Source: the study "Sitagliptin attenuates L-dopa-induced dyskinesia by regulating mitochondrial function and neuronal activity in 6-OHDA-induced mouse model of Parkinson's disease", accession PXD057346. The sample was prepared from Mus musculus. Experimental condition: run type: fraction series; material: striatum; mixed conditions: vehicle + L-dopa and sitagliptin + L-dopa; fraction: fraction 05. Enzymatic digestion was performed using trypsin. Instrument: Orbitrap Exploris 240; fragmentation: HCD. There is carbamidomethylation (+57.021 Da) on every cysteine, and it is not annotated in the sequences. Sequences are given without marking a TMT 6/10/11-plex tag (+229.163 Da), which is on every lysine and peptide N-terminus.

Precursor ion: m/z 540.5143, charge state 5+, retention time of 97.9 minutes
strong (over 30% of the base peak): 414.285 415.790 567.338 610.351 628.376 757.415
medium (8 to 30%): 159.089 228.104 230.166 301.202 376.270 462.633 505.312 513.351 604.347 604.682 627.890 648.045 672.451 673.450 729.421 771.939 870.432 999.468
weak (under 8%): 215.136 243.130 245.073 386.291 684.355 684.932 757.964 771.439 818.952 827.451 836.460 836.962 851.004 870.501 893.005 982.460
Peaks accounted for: 376.270 (y1 +K), 415.790 (y3++ +PK), 505.312 (y9+++), 567.338 (y10+++ +W), 610.351 (y11+++ +E), 648.045 (y12+++ +L), 301.202 (b1 +A), 414.285 (b2 +L), 513.351 (b3 +V), 628.376 (b4 +D), 757.415 (b5 +E), 870.501 (b6 +L), 627.890 (y7-NH3++), 386.291 (a2), 729.421 (a5), 215.136 (EL-CO internal), 243.130 (EL internal), 245.073 (DE internal), 159.089 (imm W), 230.166 (intact tag)
Putative peptide: ALVDELEWEIARVDPKK (99%)
Modified residues: only the fixed ones | Calculated mass: 2697.5674 Da | Mass error: -11.9 ppm | Share of listed intensity explained: 72% | Backbone bonds with an ion: 10 of 16 | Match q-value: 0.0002 | From protein: Protein canopy homolog 2 (Cnpy2, Q9QXT0) | Neutral mass: 2697.535 Da